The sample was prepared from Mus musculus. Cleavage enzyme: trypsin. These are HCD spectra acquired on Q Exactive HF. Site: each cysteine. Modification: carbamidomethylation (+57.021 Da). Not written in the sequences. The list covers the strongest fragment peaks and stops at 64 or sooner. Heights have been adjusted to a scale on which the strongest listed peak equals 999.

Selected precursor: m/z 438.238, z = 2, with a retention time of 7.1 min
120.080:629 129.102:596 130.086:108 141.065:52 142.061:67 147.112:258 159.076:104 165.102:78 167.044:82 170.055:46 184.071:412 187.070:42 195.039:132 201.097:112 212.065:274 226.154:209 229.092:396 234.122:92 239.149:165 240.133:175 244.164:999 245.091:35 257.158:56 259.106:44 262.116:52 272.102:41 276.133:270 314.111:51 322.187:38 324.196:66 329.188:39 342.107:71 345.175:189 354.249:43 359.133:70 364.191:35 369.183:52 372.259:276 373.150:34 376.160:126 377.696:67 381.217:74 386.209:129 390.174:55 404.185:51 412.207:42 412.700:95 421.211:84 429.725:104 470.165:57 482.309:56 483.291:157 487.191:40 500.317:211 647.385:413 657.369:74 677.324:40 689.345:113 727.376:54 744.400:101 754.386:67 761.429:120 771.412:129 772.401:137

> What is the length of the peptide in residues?
Residues: 7.

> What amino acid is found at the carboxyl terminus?
Lysine [K].

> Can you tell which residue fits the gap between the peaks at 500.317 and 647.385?
The two peaks differ by 147.068; this matches phenylalanine (F), residue mass 147.068.

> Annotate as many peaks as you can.
immonium F (120.080), y1-H2O (129.102), y1-NH3 (130.086), y1 (147.112), a2 (201.097), b2-NH3 (212.065), y2-H2O (226.154), b2 (229.092), internal NF-CO (234.122), y2 (244.164), internal QK (257.158), internal NF (262.116), internal FQ (276.133), y5++ (324.196), y3-H2O (354.249), b3-NH3 (359.133), y3 (372.259), b3 (376.160), y6++ (381.217), internal NFQ (390.174), prec-NH3++ (429.725), y4-H2O (482.309), y4-NH3 (483.291), b4-NH3 (487.191), y4 (500.317), y5 (647.385), y6-NH3 (744.400), y6 (761.429)

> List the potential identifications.
NNFQKPK (prob. 99%)

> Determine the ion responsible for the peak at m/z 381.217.
The identity of the m/z 381.217 peak is y6++: the last 6 residues (NFQKPK), charge 2+.

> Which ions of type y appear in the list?
y1, y2, y3, y4, y5 and y6.

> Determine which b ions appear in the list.
b2 and b3.